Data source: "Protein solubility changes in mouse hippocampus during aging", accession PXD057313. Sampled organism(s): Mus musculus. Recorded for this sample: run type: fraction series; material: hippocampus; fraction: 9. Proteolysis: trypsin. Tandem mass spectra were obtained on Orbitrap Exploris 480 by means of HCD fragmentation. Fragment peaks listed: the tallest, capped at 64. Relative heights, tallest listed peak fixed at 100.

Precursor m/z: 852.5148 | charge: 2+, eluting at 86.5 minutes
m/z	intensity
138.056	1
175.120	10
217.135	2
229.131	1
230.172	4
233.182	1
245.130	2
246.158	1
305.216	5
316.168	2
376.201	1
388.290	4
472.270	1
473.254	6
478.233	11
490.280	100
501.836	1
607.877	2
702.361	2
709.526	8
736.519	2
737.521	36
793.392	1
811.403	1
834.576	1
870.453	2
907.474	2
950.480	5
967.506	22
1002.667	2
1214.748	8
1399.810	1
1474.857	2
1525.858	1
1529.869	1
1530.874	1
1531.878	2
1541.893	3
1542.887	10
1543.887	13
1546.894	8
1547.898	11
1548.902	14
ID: [+304.2071]-K[+304.2071]PPAPDPFAR (prob. 0.99)
Modifications: a TMTpro tag on the N-terminus and a TMTpro tag on K1 | Formula: C67[13C]14H128N16[15N]4O19 | Error: +7.9 ppm | Backbone bonds with an ion: 6 of 9 | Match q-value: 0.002 | Protein's organism: Mus musculus | Observed mass: 1703.015 Da | Order taken from the database: P3-A4, P5-D6, P7-F8
Peaks accounted for: [(175.120, "y1"), (217.135, "int PF-CO"), (229.131, "y2-NH3"), (245.130, "int PF"), (246.158, "y2"), (305.216, "intact tag"), (316.168, "int PFA"), (376.201, "y3-NH3"), (472.270, "y4-H2O"), (473.254, "y4-NH3"), (478.233, "int PPAPD"), (490.280, "y4"), (607.877, "b6++"), (702.361, "y6"), (709.526, "a1"), (737.521, "b1"), (834.576, "b2"), (870.453, "y8"), (950.480, "y9-NH3"), (967.506, "y9"), (1002.667, "b4"), (1214.748, "b6")]